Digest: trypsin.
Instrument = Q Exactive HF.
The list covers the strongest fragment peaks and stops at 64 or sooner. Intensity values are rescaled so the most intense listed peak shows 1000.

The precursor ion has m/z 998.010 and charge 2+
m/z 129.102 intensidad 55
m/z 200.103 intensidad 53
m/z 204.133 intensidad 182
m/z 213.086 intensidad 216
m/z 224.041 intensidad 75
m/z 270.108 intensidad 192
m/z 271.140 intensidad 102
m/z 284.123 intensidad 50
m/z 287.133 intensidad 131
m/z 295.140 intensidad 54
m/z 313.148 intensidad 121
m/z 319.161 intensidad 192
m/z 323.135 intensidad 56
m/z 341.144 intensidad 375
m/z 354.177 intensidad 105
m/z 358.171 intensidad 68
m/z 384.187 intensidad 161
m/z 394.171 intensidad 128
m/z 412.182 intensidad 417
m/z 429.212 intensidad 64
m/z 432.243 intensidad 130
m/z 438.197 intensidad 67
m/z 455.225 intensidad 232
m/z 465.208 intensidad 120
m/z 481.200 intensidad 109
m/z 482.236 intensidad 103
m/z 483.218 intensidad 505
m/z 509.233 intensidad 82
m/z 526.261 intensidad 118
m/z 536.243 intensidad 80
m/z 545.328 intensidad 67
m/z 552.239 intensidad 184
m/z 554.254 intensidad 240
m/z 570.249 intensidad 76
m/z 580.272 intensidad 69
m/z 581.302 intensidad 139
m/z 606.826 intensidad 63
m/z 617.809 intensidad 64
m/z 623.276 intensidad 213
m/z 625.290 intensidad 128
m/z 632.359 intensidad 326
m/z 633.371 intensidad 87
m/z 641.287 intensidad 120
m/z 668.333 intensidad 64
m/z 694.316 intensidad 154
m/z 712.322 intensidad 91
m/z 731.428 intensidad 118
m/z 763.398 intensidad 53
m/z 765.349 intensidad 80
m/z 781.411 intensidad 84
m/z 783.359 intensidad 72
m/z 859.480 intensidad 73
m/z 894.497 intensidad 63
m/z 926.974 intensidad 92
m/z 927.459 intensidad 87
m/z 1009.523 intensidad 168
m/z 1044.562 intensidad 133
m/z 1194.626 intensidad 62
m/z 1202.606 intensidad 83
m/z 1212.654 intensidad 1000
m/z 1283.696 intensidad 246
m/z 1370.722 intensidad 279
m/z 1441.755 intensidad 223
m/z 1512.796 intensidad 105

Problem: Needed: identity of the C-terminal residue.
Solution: Lysine [K].

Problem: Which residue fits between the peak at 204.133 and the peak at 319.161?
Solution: The separation is 115.028, consistent with aspartate (D) at residue mass 115.027.

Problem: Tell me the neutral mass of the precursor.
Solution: 1994.005 Da [(m/z − 1.00728) × 2].

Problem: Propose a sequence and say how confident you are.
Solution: AAPDGAAASAPAGQQVSLLDGK - confident, 99%

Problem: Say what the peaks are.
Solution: [(129.102, "y1-H2O"), (200.103, "int. GAA"), (204.133, "y2"), (213.086, "int. PD"), (270.108, "int. PDG"), (271.140, "int. GAAA"), (284.123, "int. APD"), (319.161, "y3"), (341.144, "int. APDG"), (354.177, "int. PAGQ"), (384.187, "a5"), (394.171, "b5-H2O"), (412.182, "b5"), (432.243, "y4"), (455.225, "a6"), (465.208, "b6-H2O"), (482.236, "int. PAGQQ"), (483.218, "b6"), (526.261, "a7"), (536.243, "b7-H2O"), (545.328, "y5"), (554.254, "b7"), (581.302, "int. PAGQQV"), (606.826, "y12++"), (625.290, "b8"), (632.359, "y6"), (694.316, "b9-H2O"), (712.322, "b9"), (731.428, "y7"), (765.349, "b10-H2O"), (783.359, "b10"), (859.480, "y8"), (926.974, "y20++"), (1044.562, "y10"), (1212.654, "y12"), (1283.696, "y13"), (1370.722, "y14"), (1441.755, "y15"), (1512.796, "y16")]

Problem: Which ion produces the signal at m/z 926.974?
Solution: For m/z 926.974, the assignment is y20++: the last 20 residues (PDGAAASAPAGQQVSLLDGK), charge 2+.